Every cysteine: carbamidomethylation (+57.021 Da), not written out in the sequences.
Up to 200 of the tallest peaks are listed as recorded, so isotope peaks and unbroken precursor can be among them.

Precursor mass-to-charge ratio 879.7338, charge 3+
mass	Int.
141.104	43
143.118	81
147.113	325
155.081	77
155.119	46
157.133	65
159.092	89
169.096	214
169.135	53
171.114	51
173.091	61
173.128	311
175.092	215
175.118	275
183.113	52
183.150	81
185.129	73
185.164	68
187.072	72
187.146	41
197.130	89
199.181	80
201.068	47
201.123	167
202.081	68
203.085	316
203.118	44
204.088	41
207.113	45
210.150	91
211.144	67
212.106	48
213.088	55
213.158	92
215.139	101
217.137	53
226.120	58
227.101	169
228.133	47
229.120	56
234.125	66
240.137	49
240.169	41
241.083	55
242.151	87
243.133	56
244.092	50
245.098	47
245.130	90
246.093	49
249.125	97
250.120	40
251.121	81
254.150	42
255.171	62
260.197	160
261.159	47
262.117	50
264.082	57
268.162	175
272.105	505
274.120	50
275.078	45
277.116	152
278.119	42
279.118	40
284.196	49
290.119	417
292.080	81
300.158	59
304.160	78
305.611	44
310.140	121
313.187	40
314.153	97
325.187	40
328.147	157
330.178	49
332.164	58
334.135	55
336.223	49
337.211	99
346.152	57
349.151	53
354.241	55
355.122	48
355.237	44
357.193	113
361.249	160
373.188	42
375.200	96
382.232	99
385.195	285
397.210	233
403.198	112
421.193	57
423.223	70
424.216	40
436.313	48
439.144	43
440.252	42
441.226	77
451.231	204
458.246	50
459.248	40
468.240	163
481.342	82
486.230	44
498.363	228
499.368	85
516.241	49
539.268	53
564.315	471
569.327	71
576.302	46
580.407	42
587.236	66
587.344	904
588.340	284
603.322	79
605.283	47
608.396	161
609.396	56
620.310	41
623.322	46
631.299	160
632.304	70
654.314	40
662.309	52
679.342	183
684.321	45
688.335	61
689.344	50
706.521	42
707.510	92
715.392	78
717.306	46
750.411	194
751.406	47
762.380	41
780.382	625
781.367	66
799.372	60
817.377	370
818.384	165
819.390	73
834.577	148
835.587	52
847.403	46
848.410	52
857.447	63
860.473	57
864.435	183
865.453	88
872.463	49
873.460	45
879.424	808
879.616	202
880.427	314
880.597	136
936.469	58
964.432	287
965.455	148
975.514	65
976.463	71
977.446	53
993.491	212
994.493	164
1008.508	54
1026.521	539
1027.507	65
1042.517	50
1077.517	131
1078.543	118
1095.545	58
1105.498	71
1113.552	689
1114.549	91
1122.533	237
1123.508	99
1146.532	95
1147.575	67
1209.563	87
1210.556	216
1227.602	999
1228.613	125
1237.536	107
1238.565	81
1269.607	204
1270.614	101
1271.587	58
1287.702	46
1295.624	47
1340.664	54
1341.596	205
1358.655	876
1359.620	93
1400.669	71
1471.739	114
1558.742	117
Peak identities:
* 147.113 = y1 +K
* 260.197 = y2 +L
* 361.249 = y3 +T
* 587.344 = y5 +PE
* 750.411 = y6 +Y
* 864.435 = y7 +N
* 993.491 = y8 +E
* 1122.533 = y9 +E
* 1269.607 = y10 +F
* 169.096 = b2 +PA
* 268.162 = b3 +V
* 397.210 = b4 +E
* 468.240 = b5 +A
* 631.299 = b6 +Y
* 688.335 = b7 +G
* 817.377 = b8 +E
* 964.432 = b9 +F
* 1077.517 = b10 +L
* 1237.536 = b11 +C
* 569.327 = y5-H2O
* 847.403 = y7-NH3
* 424.216 = y7-NH3^2
* 976.463 = y8-NH3
* 1105.498 = y9-NH3
* 799.372 = b8-H2O
* 141.104 = a2
* 240.169 = a3
* 440.252 = a5
* 1209.563 = a11
* 300.158 = int AVE
* 421.193 = int FLC
* 439.144 = int CMF
* 632.304 = b6 iso1
* 689.344 = b7 iso1
* 818.384 = b8 iso1
* 819.390 = b8 iso2
* 994.493 = y8 iso1
* 1270.614 = y10 iso1
Rank 1: PAVEAYGEFLCMFEENYPETLK (prob. 99%)
Share of listed intensity explained: 24% | Bonds covered: 19 of 21 | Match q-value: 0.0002 | Source protein: SEC14-like protein 2 (SEC14L2, O76054) | Location: 166-187 | Taxon: Homo sapiens | Measured neutral mass: 2636.180 Da | Order not fixed by the main ion series: P1-A2, P18-E19

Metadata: Material from Homo sapiens was analysed. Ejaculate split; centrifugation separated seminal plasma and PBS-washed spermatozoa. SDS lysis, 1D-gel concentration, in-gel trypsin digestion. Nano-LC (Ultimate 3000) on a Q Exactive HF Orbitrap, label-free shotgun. The digesting enzyme was trypsin. MS instrument: Q Exactive HF.